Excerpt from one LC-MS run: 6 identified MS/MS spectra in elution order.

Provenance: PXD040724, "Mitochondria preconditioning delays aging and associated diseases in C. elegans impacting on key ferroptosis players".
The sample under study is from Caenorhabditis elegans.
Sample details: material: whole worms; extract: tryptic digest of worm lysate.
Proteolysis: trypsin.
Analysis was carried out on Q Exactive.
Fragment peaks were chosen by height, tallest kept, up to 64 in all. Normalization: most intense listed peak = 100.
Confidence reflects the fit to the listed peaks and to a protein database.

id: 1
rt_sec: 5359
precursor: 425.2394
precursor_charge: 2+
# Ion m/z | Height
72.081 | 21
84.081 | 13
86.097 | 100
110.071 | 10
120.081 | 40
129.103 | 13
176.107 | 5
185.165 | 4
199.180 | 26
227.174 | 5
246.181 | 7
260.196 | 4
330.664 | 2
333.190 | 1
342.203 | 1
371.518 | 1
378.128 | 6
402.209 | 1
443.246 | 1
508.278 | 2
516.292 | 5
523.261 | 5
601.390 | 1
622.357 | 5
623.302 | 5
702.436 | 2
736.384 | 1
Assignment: LLDFDVK (near certain)
Mods: none | Observed mass: 848.464 Da
Assigned peaks: 72.08 -> V immonium | 84.08 -> K-NH3 immonium | 86.10 -> L/I immonium | 120.08 -> F immonium | 129.10 -> y1-H2O | 199.18 -> a2 | 227.17 -> b2 | 246.18 -> y2 | 342.20 -> b3 | 378.13 -> DFD internal | 508.28 -> y4 | 623.30 -> y5 | 736.38 -> y6

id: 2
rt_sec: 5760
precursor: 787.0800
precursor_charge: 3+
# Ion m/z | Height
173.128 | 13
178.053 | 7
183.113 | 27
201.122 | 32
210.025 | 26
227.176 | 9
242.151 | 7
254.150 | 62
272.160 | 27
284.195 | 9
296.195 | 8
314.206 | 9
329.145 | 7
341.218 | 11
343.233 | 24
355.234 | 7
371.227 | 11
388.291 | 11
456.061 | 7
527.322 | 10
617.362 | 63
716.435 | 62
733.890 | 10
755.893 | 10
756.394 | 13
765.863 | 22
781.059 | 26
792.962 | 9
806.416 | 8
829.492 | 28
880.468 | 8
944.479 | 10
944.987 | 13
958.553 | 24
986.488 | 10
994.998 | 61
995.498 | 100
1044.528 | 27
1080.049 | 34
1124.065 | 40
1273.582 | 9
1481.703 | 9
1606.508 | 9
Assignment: LSAVTEFTHESAQEIVGGDLKK (near certain)
Mods: none | Observed mass: 2358.218 Da
Assigned peaks: 173.13 -> a2 | 183.11 -> b2-H2O | 201.12 -> b2 | 254.15 -> b3-H2O | 272.16 -> b3 | 329.15 -> AQE internal | 343.23 -> a4 | 371.23 -> b4 | 388.29 -> y3 | 617.36 -> y6 | 716.44 -> y7 | 755.89 -> y14²⁺ | 756.39 -> y14²⁺ M+1 | 765.86 -> b14²⁺ | 781.06 -> prec-H2O³⁺ | 806.42 -> y15²⁺ | 944.48 -> y17²⁺ | 944.99 -> y17²⁺ M+1 | 958.55 -> y9 | 986.49 -> b9 | 995.00 -> y18²⁺ | 995.50 -> y18²⁺ M+1 | 1044.53 -> y19²⁺ | 1080.05 -> y20²⁺

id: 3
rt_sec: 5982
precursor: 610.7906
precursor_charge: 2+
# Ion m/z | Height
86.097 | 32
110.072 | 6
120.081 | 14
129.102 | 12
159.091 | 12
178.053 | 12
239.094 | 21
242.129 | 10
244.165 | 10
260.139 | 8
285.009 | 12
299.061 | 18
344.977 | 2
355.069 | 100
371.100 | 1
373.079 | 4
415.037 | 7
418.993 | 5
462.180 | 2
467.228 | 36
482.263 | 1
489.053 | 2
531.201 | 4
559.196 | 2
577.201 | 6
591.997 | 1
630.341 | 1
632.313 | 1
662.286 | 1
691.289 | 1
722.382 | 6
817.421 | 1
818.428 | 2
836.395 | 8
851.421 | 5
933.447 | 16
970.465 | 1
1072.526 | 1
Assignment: WTPGFC[Carbamidomethyl]DLPK (very likely)
Mods: carbamidomethylation on C6 | Observed mass: 1219.567 Da
Assigned peaks: 86.10 -> L/I immonium | 120.08 -> F immonium | 129.10 -> y1-H2O | 159.09 -> W immonium | 244.17 -> y2 | 260.14 -> a2 | 462.18 -> PGFC[Carbamidomethyl] internal | 467.23 -> y8²⁺ | 632.31 -> y5 | 836.40 -> y7 | 933.45 -> y8

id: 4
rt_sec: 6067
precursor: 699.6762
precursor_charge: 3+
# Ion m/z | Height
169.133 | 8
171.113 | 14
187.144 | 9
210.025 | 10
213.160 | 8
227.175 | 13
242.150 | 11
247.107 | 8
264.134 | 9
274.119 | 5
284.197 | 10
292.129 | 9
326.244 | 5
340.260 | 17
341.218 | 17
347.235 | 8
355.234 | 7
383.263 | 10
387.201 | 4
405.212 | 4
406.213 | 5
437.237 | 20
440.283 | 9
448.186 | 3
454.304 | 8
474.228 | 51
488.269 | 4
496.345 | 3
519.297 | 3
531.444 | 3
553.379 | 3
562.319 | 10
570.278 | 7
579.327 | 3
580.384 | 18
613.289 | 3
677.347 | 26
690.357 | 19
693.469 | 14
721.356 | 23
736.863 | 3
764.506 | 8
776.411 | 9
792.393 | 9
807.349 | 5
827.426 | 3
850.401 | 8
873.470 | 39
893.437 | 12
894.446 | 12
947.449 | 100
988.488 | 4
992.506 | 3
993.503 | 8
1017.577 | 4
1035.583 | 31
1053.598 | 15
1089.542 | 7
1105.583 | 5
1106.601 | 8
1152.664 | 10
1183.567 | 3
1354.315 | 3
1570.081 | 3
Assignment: VAVADNFQYTDPVDGSVATK (very likely)
Mods: none | Observed mass: 2096.007 Da
Assigned peaks: 171.11 -> b2 | 242.15 -> AVA internal | 341.22 -> b4 | 437.24 -> y9²⁺ | 448.19 -> ADNF internal | 488.27 -> y5-NH3 | 562.32 -> y6 | 677.35 -> y7 | 776.41 -> y8 | 873.47 -> y9 | 988.49 -> y10 | 1089.54 -> y11
Likely also present: KGAPIIIADSSVPESDLAGMK, 3+, precursor 700.38. Ions: 406.21 -> y4 | 519.30 -> y5 | 580.38 -> b6 | 693.47 -> b7 | 721.36 -> y7 | 764.51 -> b8 | 850.40 -> y8 | 947.45 -> y9 | 1053.60 -> b11 | 1152.66 -> b12

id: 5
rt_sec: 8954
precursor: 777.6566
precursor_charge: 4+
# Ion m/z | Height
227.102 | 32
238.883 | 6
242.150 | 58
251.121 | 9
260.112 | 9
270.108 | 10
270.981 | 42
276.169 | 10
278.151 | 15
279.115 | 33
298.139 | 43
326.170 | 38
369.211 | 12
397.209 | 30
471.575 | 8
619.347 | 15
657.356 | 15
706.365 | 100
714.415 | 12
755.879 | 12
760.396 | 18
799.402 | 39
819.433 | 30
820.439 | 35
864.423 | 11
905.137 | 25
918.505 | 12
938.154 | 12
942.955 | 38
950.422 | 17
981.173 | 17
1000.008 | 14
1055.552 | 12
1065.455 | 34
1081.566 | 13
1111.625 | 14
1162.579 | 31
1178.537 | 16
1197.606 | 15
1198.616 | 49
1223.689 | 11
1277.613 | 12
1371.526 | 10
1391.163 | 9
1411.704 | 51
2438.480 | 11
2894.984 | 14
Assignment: APEVLFKPDLIGTEWPGMAHVVNQSIMK (very likely)
Mods: none | Observed mass: 3106.597 Da
Assigned peaks: 278.15 -> y2 | 298.14 -> b3 | 326.17 -> PEV internal | 369.21 -> a4 | 397.21 -> b4 | 657.36 -> b6 | 706.37 -> y13²⁺ | 714.42 -> PEVLFK internal | 799.40 -> y14²⁺ | 819.43 -> y7 | 918.51 -> y8 | 942.96 -> y17²⁺ | 1055.55 -> y9 | 1223.69 -> b11 | 1411.70 -> y13

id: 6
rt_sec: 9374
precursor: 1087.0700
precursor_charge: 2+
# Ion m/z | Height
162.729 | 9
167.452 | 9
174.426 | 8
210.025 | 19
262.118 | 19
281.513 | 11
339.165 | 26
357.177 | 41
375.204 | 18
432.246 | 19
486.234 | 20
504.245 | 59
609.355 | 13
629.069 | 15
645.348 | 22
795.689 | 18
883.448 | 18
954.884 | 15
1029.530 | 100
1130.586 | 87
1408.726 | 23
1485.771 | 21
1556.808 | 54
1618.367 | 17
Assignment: EINFIANQLTPTWNVGLDK (very likely)
Mods: none | Observed mass: 2172.125 Da
Assigned peaks: 262.12 -> NF internal | 339.17 -> b3-H2O | 357.18 -> b3 | 375.20 -> INF internal | 432.25 -> y4 | 486.23 -> b4-H2O | 504.25 -> b4 | 1029.53 -> y9 | 1130.59 -> y10 | 1485.77 -> y13 | 1556.81 -> y14